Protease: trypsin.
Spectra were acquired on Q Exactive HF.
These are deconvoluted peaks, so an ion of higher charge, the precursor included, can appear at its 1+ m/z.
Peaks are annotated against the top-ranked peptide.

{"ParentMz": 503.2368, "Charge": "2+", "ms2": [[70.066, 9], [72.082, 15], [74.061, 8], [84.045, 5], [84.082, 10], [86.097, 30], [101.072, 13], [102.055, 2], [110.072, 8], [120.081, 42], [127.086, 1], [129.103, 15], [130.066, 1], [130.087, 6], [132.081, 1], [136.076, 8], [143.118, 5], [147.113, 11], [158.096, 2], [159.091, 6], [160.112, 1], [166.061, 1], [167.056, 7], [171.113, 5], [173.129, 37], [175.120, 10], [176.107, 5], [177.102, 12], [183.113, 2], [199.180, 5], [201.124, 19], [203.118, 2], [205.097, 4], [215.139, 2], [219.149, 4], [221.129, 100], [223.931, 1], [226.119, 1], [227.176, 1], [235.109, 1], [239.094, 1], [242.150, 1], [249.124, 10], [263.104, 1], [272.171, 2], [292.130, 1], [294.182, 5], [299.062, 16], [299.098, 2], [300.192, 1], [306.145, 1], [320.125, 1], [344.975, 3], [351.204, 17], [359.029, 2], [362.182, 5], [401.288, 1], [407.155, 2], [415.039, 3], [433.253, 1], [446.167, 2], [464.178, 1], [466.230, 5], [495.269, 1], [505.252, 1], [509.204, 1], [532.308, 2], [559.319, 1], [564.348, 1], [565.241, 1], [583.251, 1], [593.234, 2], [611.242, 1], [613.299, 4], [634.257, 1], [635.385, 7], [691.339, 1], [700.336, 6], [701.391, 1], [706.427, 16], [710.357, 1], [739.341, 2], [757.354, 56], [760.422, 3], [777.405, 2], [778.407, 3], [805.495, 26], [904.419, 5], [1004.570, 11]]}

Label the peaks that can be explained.
y1 147.113
y2 294.182
y3 351.204
y4 466.230
y5 613.299
y6 700.336
y7 757.354
y8 904.419
b2 249.124
b3 306.145
y1-H2O 129.103
y1-NH3 130.087
y7-H2O 739.341
a1 74.061
a2 221.129
internal-FG-CO 177.102
internal-FG 205.097
internal-SF 235.109
internal-FD 263.104
internal-FGS 292.130
internal-FDG 320.125
internal-GSFD 407.155
imm. K-NH3 84.082
imm. F 120.081

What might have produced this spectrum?
TFGSFDGFK, almost certain

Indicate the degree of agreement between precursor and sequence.
Error in ppm: -1.3 (calculated m/z 503.2374).

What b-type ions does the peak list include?
b2 and b3.